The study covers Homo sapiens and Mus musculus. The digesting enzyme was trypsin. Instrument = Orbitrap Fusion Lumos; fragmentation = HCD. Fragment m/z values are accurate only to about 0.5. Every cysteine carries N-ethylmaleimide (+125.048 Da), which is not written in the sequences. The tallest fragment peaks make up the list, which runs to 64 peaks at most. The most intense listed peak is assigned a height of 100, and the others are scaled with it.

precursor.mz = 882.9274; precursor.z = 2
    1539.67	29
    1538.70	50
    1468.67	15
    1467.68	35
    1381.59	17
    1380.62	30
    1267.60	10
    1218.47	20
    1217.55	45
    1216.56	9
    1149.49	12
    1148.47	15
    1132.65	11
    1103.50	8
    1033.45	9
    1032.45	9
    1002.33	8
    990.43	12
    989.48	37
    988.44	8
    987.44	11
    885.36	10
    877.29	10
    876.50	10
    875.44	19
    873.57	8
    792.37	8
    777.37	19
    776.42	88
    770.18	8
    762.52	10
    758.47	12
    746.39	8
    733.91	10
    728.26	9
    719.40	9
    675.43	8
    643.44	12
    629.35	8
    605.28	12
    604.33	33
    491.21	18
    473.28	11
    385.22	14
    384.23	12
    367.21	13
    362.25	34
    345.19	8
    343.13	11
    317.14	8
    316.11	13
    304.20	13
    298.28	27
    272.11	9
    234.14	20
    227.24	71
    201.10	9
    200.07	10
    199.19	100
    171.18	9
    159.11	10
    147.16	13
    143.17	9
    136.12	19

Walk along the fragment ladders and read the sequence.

The neutral mass is 1763.840 Da for the 2+ precursor at m/z 882.9274.

From the C-terminus, the y series, with water plus one proton (19.018) as its origin:
y1 147.16: +128.14 = K/Q
y2 234.14: +86.98 = S
y? 362.25: +128.11 = a gap consistent with K/Q, or A + G
y? 491.21: +128.96 = E
y? 604.33: +113.12 = L/I
y? 719.40: +115.07 = D
y? 875.44: +156.04 = a gap consistent with R, or G + V
y? 989.48: +114.04 = N
y? 1217.55: +228.07 = C(+125.05)
y? 1380.62: +163.07 = Y
y? 1467.68: +87.06 = S
y? 1538.70: +71.02 = A
Gap between the last y ion and the whole peptide (MH+): 226.15 = a gap consistent with E + P, or L/I + L/I

Series: b; read from: N-terminus; start: a proton (1.007):
b2 227.24: +226.23 = a gap consistent with E + P, or L/I + L/I
b3 298.28: +71.04 = A
b4 385.22: +86.94 = S

Sequence with mass gaps: [226.23 Da]ASYCN[156.04 Da]DLE[128.11 Da]S(K/Q). Any L could be I.

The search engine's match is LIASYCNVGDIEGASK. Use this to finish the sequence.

The gap of 226.23 is LI, calculated 226.168.
The gap of 156.04 is VG, calculated 156.090.
The gap of 128.11 is GA, calculated 128.059.
Whole peptide: calculated 1763.840 Da, measured 1763.840.

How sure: high
Matched peaks: 199.19: a2; 776.42: y8 or b6; 227.24: b2; 1538.70: y14; 1217.55: y11; 989.48: y10; 1467.68: y13; 362.25: y4; 604.33: y6; 1380.62: y12; 1539.67: y14 iso1; 298.28: b3; 1218.47: y11 iso1; 234.14: y2; 136.12: Imm-Y; 875.44: y9; 491.21: y5; 1381.59: y12 iso1; 1468.67: y13 iso1; 385.22: b4; 147.16: y1; 367.21: b4-H2O; 758.47: b6-H2O or y8-H2O; 605.28: y6 iso1; 990.43: y10 iso1; 473.28: y5-H2O; 876.50: y9 iso1; 719.40: y7; 345.19: y4-NH3; 873.57: b7-NH3; 770.18: y14++